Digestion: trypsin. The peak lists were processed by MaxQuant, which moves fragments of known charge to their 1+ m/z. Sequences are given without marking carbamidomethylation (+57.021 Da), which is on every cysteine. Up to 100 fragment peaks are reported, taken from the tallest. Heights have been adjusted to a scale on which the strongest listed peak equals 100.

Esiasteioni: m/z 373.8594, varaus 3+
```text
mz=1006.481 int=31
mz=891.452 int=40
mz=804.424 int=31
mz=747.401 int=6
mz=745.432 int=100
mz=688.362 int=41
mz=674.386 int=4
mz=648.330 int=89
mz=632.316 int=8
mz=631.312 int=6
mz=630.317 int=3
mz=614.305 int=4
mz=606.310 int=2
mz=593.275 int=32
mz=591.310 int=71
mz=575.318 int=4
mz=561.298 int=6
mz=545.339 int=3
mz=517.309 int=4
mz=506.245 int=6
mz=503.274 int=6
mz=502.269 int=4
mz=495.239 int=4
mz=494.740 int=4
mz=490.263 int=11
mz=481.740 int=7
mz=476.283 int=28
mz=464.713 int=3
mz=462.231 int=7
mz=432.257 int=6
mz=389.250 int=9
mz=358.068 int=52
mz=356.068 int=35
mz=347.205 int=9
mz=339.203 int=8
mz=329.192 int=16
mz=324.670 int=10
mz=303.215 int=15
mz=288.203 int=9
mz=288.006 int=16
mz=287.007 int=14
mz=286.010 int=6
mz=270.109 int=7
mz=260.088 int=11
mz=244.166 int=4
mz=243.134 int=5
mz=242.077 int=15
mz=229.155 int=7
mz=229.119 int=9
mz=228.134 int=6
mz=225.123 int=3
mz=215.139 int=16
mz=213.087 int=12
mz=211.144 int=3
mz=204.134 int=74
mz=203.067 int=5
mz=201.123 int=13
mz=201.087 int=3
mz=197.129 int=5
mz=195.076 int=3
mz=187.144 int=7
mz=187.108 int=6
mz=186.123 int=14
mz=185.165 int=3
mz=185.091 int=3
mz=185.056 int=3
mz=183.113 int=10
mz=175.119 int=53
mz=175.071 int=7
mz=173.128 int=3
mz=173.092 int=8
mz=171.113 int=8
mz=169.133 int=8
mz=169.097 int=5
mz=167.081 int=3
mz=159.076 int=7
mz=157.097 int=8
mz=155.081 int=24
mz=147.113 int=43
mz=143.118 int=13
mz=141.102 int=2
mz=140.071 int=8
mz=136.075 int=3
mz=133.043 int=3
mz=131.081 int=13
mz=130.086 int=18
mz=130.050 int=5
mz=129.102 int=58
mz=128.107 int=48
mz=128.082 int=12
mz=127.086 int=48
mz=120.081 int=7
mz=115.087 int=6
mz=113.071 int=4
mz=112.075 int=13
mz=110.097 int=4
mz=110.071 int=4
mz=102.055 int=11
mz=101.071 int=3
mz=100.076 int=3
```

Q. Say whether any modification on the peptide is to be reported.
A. No, nothing to report.

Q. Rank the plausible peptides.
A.
  VSEGVASATNGK: 0.98

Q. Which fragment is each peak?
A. {"y(7)": 648.33, "y(2)": 204.13, "y(1)-H2O": 129.10, "y(1)": 147.11, "y(9)": 804.42, "y(1)-NH3": 130.09, "y(2)-H2O": 186.12, "imm E": 102.06, "y(5)": 490.26, "y(7)++": 324.67, "y(7)-NH3": 631.31, "GVA internal": 228.13, "y(8)": 747.40, "b(2)": 187.11, "b(2)-H2O": 169.10, "b(7)": 630.32}

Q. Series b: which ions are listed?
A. b2 and b7.

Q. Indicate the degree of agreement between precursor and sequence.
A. Taking 373.8595 as the calculated m/z, the error equals -0.4 ppm.

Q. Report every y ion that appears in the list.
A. y1, y2, y5, y7, y8 and y9.

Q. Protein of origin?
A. Cytochrome P450 CYP72A219-like (LOC107817273, A0A1S4CBR6, Nicotiana tabacum), residues 425 to 436.